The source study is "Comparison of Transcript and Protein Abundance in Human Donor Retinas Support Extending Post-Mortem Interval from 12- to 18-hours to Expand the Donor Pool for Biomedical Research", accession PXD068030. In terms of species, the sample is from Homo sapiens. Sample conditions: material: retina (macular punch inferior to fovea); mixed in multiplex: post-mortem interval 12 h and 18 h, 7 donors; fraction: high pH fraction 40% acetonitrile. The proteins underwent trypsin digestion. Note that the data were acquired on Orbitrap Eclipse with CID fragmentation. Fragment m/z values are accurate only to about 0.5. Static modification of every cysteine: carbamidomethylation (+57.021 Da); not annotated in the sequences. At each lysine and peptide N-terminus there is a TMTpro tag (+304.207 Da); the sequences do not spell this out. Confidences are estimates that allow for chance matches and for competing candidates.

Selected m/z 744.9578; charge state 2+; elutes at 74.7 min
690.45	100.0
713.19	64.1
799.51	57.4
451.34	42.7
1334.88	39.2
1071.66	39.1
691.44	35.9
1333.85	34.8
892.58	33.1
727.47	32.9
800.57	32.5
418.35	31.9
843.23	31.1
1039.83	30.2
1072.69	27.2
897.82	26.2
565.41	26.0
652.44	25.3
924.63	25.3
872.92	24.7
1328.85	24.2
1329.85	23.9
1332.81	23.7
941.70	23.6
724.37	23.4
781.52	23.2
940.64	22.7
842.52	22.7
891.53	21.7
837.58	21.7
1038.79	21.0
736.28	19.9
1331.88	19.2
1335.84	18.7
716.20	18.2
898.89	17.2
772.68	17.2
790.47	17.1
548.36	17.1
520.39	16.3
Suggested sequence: LFSFPAAK
P(correct): 99%
Mass error: +0.9 ppm; Cleavages seen: 5 of 7; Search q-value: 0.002; Protein: Inverted formin-2 (INF2, Q27J81); Location: 605-612; Measured neutral mass: 1487.901 Da
Ion assignments:
  418.35 b(1)+
  451.34 y(1)+
  548.36 b(2)-NH3+
  565.41 b(2)+
  652.44 b(3)+
  690.45 y(4)+
  691.44 y(4)+ isotope
  736.28 precursor-H2O++
  781.52 b(4)-H2O+
  799.51 b(4)+
  800.57 b(4)+ isotope
  837.58 y(5)+
  924.63 y(6)+
  1071.66 y(7)+
  1072.69 y(7)+ isotope